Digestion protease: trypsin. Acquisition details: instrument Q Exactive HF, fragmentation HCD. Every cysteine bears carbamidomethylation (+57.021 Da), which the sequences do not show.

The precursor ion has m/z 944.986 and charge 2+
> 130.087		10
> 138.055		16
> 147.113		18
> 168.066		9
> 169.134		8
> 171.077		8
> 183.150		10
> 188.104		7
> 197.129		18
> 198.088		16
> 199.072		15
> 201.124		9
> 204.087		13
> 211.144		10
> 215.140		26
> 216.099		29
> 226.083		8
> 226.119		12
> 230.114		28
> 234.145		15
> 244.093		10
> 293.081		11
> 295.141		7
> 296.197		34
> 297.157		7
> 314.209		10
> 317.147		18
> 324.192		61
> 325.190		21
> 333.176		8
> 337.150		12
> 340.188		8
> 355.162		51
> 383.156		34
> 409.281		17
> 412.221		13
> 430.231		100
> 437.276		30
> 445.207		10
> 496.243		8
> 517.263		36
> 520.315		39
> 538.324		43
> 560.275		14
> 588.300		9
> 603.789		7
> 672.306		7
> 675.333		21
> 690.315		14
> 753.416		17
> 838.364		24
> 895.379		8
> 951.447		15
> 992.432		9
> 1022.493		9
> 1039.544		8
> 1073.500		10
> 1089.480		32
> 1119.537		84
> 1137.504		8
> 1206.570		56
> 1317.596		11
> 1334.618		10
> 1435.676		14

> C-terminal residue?
Lysine, K.

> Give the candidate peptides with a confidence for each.
QIVLTQSPAIM(diox)SASPGEK
Chance of being right: 0.90

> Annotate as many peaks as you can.
130.09 (y1-NH3), 147.11 (y1), 188.10 (int. QS-CO), 197.13 (int. LT-H2O), 198.09 (int. QS-H2O), 215.14 (int. LT), 216.10 (int. QS), 230.11 (int. TQ), 296.20 (int. VLT-H2O), 314.21 (int. VLT), 317.15 (int. TQS), 324.19 (b3-NH3), 333.18 (y3), 412.22 (y4-H2O), 430.23 (y4), 437.28 (b4-NH3), 517.26 (y5), 538.32 (b5-NH3), 560.28 (y11(2+)), 588.30 (y6), 603.79 (y12(2+)), 675.33 (y7), 753.42 (b7-NH3), 838.36 (y8), 951.45 (y9), 1022.49 (y10), 1119.54 (y11), 1206.57 (y12), 1317.60 (y13-NH3), 1334.62 (y13), 1435.68 (y14)

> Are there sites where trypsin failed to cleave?
No.

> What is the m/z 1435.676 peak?
Identity of m/z 1435.676: y14 - the last 14 residues (TQSPAIMSASPGEK), charge 1+.

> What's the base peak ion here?
m/z 430.231 represents y4, namely the last 4 residues (PGEK), charge 1+.